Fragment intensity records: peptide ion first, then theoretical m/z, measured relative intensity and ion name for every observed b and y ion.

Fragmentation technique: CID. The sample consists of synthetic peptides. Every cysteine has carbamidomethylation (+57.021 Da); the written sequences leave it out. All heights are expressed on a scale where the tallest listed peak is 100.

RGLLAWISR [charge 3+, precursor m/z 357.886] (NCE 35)
175.119 / 23 y_1
188.121 / 13 y_3 2+
256.171 / 13 b_5 2+
262.151 / 36 y_2
281.161 / 53 y_4 2+
316.679 / 9 y_5 2+
327.214 / 49 b_3
349.211 / 100 b_6 2+
373.221 / 4 y_6 2+
375.235 / 53 y_3
405.753 / 26 b_7 2+
429.763 / 15 y_7 2+
440.298 / 19 b_4
449.269 / 11 b_8 2+
458.274 / 6 y_8 2+
511.335 / 34 b_5
561.314 / 15 y_4
697.414 / 11 b_6

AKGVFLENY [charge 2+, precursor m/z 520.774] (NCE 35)
182.081 / 65 y_1
200.139 / 19 b_2
296.124 / 86 y_2
356.229 / 100 b_4
373.216 / 4 b_7 2+
425.167 / 53 y_3
485.256 / 4 y_8 2+
503.298 / 86 b_5
538.251 / 49 y_4
616.382 / 74 b_6
685.319 / 81 y_5
745.424 / 51 b_7
841.409 / 14 y_7
859.467 / 26 b_8

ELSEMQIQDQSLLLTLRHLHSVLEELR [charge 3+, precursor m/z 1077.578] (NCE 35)
423.240 / 7 y_7 2+
459.209 / 3 b_4
491.769 / 2 y_8 2+
546.288 / 1 y_4
590.249 / 3 b_5
616.841 / 1 y_10 2+
659.372 / 3 y_5
694.891 / 3 y_11 2+
718.308 / 3 b_6
751.434 / 6 y_12 2+
758.441 / 2 y_6
801.957 / 25 y_13 2+
831.392 / 5 b_7
845.473 / 8 y_7
858.499 / 19 y_14 2+
915.041 / 9 y_15 2+
959.450 / 4 b_8
971.583 / 13 y_16 2+
982.532 / 11 y_8
1000.030 / 3 b_17 2+
1015.099 / 14 y_17 2+
1068.560 / 7 b_18 2+
1095.616 / 2 y_9
1125.102 / 8 b_19 2+
1136.642 / 43 y_19 2+
1193.631 / 10 b_20 2+
1200.672 / 100 y_20 2+
1202.536 / 2 b_10
1232.675 / 6 y_10
1237.147 / 2 b_21 2+
1257.214 / 75 y_21 2+
1286.681 / 2 b_22 2+
1289.568 / 5 b_11
1321.243 / 48 y_22 2+
1343.223 / 1 b_23 2+
1386.763 / 34 y_23 2+
1388.776 / 2 y_11
1402.652 / 3 b_12
1407.745 / 7 b_24 2+
1451.284 / 10 y_24 2+
1472.266 / 9 b_25 2+
1494.800 / 19 y_25 2+
1515.736 / 3 b_13

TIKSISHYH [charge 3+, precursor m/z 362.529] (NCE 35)
156.077 / 7 y_1
215.139 / 11 b_2
215.637 / 1 b_4 2+
228.603 / 6 y_3 2+
272.179 / 8 b_5 2+
315.695 / 2 b_6 2+
319.140 / 7 y_2
328.661 / 8 y_5 2+
343.234 / 2 b_3
372.177 / 4 y_6 2+
384.224 / 3 b_7 2+
430.266 / 2 b_4
436.225 / 100 y_7 2+
456.199 / 9 y_3
465.756 / 2 b_8 2+
492.767 / 11 y_8 2+
543.231 / 10 y_4
656.315 / 1 y_5
743.347 / 6 y_6

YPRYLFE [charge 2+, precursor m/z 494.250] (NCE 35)
148.060 / 20 y_1
261.123 / 8 b_2
295.129 / 63 y_2
347.190 / 7 b_5 2+
364.192 / 5 y_5 2+
408.213 / 4 y_3
412.719 / 20 y_6 2+
417.224 / 9 b_3
420.724 / 38 b_6 2+
571.276 / 2 y_4
580.288 / 7 b_4
693.372 / 85 b_5
727.377 / 19 y_5
824.430 / 16 y_6
840.440 / 100 b_6

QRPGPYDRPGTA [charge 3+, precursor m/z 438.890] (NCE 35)
268.651 / 38 b_5 2+
285.167 / 29 b_2
345.177 / 29 y_4
350.182 / 43 b_6 2+
407.696 / 10 b_7 2+
485.746 / 52 b_8 2+
501.278 / 14 y_5
515.751 / 100 y_10 2+
562.783 / 24 b_10 2+
593.802 / 10 y_11 2+
613.307 / 52 b_11 2+
616.305 / 67 y_6
779.368 / 29 y_7